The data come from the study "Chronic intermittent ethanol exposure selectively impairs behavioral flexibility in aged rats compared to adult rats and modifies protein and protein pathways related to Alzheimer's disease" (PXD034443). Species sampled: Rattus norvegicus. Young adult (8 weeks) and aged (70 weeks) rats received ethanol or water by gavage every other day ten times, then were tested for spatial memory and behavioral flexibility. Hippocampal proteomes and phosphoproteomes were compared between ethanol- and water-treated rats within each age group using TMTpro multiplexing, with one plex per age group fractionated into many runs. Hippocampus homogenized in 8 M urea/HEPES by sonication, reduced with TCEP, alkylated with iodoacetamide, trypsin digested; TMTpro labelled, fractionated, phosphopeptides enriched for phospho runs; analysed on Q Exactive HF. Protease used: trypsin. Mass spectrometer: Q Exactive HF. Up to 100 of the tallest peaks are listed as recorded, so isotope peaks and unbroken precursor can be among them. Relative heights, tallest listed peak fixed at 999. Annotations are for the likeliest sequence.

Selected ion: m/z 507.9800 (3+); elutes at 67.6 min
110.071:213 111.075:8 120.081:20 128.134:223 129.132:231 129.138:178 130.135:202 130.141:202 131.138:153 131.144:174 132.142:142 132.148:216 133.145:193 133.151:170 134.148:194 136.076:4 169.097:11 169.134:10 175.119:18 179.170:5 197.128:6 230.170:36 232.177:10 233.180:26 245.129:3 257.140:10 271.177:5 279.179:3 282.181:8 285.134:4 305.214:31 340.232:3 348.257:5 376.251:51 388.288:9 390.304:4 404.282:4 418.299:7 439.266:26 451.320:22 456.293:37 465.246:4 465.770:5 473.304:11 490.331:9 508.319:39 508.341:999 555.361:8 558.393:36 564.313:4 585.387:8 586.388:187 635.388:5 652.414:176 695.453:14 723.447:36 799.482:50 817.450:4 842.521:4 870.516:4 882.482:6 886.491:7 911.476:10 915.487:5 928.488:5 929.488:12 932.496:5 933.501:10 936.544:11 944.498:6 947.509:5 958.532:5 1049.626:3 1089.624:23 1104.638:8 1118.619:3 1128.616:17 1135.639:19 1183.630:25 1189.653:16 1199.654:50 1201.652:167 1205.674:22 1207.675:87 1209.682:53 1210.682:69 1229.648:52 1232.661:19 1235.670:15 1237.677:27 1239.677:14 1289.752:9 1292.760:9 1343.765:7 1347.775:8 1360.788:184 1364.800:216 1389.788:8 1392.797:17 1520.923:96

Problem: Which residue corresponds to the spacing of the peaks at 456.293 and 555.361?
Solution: The gap is 99.068, which matches valine (V), residue mass 99.068.

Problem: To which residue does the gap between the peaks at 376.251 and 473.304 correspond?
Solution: Gap of 97.053 observed, consistent with residue mass 97.053 for proline (P).

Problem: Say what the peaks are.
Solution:
110.071,Imm-H
111.075,Imm-H M+1
120.081,Imm-F
128.134,reporter
129.132,reporter
129.138,reporter
130.135,reporter
130.141,reporter
131.138,reporter
131.144,reporter
132.142,reporter
132.148,reporter
133.145,reporter
133.151,reporter
134.148,reporter
175.119,y1
271.177,y2-NH3
282.181,PAI internal
305.214,whole tag
348.257,a1
376.251,b1
439.266,y4-NH3
456.293,y4
473.304,b2
555.361,y5
558.393,a3
586.388,b3
635.388,y6-NH3
652.414,y6
695.453,a4
723.447,b4
799.482,y7
842.521,a5
870.516,b5
936.544,y8
1049.626,y9

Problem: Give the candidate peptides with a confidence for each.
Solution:
1) [TMTpro]-APLHFPVPAIR (confidence 99%)

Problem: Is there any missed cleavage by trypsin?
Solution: Missed cleavages: none.